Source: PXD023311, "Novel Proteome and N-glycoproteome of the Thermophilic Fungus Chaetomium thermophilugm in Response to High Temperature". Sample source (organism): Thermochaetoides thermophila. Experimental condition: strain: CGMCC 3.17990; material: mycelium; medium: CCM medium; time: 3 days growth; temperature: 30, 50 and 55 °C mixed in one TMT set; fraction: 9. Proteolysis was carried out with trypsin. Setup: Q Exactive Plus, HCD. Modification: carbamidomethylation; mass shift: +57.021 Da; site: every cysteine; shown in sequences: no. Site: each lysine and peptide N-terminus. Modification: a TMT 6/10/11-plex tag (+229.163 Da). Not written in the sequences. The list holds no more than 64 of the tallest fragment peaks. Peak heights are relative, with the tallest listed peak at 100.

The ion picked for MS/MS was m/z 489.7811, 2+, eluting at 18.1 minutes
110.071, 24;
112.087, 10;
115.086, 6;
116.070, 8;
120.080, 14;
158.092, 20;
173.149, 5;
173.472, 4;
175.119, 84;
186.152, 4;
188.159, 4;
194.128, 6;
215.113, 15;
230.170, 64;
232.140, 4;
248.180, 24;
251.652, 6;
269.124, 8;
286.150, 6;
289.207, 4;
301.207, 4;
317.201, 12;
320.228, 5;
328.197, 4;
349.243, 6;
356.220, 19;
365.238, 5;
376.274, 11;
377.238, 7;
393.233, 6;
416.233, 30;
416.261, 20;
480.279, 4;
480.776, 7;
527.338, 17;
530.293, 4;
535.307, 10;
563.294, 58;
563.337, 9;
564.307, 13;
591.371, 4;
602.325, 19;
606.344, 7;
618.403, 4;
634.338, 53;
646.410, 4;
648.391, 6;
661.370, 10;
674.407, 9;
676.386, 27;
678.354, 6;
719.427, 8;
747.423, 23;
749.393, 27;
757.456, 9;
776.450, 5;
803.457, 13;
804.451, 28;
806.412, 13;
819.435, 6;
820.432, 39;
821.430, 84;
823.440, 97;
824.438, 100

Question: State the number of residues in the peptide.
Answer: 7 residues long.

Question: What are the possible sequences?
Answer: {"FGEALGR": "high, 99%"}

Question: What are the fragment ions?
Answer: 112.087 [immonium R-17] | 120.080 [immonium F] | 158.092 [y1-17] | 175.119 [y1] | 215.113 [y2-17] | 230.170 [intact tag] | 232.140 [y2] | 328.197 [y3-17] | 349.243 [a1] | 377.238 [b1] | 416.261 [y4] | 480.776 [parent-18(2+)] | 535.307 [a3] | 602.325 [y6] | 606.344 [a4] | 634.338 [b4] | 719.427 [a5] | 747.423 [b5] | 776.450 [a6] | 804.451 [b6]

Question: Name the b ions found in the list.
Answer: b1, b4, b5 and b6.

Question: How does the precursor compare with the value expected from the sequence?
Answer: The m/z calculates to 489.7821, so the error is -2.1 ppm.